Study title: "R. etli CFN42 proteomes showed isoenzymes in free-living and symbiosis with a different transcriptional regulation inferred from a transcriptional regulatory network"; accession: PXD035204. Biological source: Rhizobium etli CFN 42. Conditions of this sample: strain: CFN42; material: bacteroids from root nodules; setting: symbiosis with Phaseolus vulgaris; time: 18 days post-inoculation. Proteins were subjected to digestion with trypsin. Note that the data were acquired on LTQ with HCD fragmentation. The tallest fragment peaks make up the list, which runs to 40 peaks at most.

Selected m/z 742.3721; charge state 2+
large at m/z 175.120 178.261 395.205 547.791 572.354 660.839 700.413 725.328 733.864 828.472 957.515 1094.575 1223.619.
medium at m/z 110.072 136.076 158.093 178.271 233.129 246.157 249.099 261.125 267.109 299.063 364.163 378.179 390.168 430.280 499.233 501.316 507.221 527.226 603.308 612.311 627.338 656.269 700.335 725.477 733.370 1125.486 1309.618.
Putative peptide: YPEHEQQAAAIAR
Confidence: very high, 99%
PTMs: none
Molecular formula: C64H98N20O21
Theoretical neutral mass: 1482.7215 Da
Precursor error: +5.5 ppm
Share of listed intensity explained: 78%
Protein: Probable N-methylhydantoinase (ATP-hydrolyzing)/5-oxoprolinase protein (RHE_PE00300, Q2K0U1)
Species: Rhizobium etli
Residues whose order the peaks leave open: A10-I11
Fragment ions:
m/z 175.12: y1
m/z 246.16: y2
m/z 430.28: y4
m/z 501.32: y5
m/z 572.35: y6
m/z 700.41: y7
m/z 828.47: y8
m/z 957.52: y9
m/z 1094.58: y10
m/z 547.79: y10^2
m/z 1223.62: y11
m/z 612.31: y11^2
m/z 660.84: y12^2
m/z 261.13: b2
m/z 390.17: b3
m/z 527.23: b4
m/z 656.27: b5
m/z 1309.62: b12
m/z 158.09: y1-NH3
m/z 603.31: y11-H2O^2
m/z 233.13: a2
m/z 499.23: a4
m/z 733.37: precursor-H2O^2
m/z 733.86: precursor-NH3^2
m/z 249.10: internal EH-H2O
m/z 267.11: internal EH
m/z 364.16: internal PEH
m/z 110.07: imm(H)
m/z 136.08: imm(Y)